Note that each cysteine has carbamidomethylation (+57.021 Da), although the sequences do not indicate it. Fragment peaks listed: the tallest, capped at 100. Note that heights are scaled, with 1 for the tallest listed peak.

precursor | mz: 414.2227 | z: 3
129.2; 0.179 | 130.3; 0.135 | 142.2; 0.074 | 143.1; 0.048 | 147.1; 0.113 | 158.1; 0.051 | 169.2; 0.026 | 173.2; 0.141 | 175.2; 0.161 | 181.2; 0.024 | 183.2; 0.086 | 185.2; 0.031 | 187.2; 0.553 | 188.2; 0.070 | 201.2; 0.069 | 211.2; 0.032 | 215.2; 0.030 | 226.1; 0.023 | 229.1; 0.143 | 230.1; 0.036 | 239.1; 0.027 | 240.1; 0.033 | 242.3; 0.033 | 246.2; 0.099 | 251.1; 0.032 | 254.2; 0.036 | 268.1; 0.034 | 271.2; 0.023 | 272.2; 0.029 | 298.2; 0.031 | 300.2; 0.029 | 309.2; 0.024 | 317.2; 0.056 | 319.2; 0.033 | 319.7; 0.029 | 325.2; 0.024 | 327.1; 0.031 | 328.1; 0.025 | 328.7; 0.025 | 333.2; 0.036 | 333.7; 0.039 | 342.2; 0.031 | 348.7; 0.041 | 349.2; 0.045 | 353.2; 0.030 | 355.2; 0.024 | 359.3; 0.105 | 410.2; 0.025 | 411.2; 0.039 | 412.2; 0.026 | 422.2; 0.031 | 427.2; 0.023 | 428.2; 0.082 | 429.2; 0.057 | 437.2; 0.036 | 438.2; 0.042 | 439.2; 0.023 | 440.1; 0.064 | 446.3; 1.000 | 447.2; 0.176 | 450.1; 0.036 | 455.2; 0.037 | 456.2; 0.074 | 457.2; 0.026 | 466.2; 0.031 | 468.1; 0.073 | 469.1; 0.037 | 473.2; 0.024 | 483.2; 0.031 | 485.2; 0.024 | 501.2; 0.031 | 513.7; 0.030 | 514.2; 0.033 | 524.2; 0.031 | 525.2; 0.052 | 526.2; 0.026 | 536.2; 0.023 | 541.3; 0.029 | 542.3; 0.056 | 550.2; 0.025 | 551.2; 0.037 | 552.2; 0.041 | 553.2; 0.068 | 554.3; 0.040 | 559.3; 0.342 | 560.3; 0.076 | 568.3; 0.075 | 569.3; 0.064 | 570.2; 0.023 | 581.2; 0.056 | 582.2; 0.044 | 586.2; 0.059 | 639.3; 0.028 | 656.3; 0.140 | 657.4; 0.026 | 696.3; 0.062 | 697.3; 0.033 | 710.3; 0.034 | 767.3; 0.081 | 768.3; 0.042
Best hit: TIDGGTHLEGLK
How sure: near certain, 99%
PTMs: none
Mass error: +0.3 ppm
Share of listed intensity explained: 40%
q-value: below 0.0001
Source protein: DNA topoisomerase (ATP-hydrolyzing) (Tery_3961, Q10XN8)
Protein positions: 284-295
Protein's organism: Trichodesmium erythraeum
Neutral mass: 1239.646 Da
Fragment ions: y1-H2O at 129.2 | y1 at 147.1 | a2 at 187.2 | b2 at 215.2 | y3 at 317.2 | y4-H2O or y8²⁺ at 428.2 | y4 at 446.3 | y4+i at 447.2 | y5 at 559.3 | y5+i at 560.3 | y6 at 696.3 | y6+i at 697.3

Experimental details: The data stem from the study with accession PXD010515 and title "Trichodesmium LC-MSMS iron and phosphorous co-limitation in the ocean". The specimen is from Trichodesmium erythraeum IMS101. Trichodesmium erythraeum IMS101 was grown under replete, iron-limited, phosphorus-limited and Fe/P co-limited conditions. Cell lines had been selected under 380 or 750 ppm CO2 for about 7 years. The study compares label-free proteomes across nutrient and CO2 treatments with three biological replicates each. Recorded for this sample: strain: IMS101. Peptides were generated by digestion with trypsin. Measured on Orbitrap Fusion. The fragment scans are low resolution (about ±0.5 m/z).